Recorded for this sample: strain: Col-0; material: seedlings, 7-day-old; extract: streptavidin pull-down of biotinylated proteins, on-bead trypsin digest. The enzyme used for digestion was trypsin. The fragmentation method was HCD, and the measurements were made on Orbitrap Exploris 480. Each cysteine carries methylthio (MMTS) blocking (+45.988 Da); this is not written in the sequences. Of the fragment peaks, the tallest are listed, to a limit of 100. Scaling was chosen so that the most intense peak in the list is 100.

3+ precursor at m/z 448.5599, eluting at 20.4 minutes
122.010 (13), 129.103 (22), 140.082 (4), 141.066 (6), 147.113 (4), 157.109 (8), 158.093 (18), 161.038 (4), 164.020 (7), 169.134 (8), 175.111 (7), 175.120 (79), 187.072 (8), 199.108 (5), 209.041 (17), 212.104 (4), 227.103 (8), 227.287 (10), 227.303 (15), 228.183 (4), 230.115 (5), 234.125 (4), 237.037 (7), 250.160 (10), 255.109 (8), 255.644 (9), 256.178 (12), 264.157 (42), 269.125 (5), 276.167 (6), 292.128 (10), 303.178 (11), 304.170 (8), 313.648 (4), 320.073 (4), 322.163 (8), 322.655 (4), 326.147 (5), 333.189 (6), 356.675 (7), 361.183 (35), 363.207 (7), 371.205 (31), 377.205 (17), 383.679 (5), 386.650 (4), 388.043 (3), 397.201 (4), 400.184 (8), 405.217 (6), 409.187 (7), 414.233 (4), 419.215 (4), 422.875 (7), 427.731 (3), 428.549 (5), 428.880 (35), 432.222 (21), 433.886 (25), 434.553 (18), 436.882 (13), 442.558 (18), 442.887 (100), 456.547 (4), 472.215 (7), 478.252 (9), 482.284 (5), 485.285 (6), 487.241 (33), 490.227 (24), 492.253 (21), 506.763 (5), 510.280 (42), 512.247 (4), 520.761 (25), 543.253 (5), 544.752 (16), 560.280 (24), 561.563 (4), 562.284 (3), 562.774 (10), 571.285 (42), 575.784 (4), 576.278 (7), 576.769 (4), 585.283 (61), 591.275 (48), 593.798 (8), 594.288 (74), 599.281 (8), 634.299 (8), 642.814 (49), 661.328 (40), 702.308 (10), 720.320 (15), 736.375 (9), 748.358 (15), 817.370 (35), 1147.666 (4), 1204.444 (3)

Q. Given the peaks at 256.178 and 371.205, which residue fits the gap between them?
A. The spacing of 115.027 matches aspartate (D), whose residue mass is 115.027.

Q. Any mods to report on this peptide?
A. No, nothing to report.

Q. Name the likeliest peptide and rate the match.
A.
- RVDRPETEGER | firm, 99%

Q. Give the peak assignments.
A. 442.89: p-NH3+++; 175.12: y1; 594.29: y10++; 585.28: b10++; 591.28: y5; 264.16: b4++; 510.28: b4-NH3; 817.37: y7; 361.18: y3; 487.24: y8++; 371.21: b3; 520.76: b9++; 490.23: y4; 492.25: b8++; 442.56: p-H2O+++; 158.09: y1-NH3; 377.21: b6++; 544.75: y9++; 720.32: y6; 256.18: b2; 702.31: y6-H2O; 255.64: b4-NH3++; 736.38: b6-NH3; 304.17: b5-NH3++; 400.18: y7-H2O++; 157.11: y1-H2O; 227.10: internal-PE; 187.07: internal-EG; 409.19: y7++; 472.22: y4-H2O; 576.28: b10-H2O++; 199.11: internal-PE-CO; 228.18: a2; 512.25: b9-NH3++; 419.22: b7-NH3++; 576.77: b10-NH3++; 427.73: b7++

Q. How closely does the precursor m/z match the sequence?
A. The mass error is -0.8 ppm, as the calculated m/z is 448.5603.

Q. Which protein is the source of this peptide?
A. Eukaryotic translation initiation factor 4B2 (EIF4B2, Q9SAD7), residues 394 to 404 (not unique: other genes encoding it, 1).

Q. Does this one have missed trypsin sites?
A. 1 in total, after R1.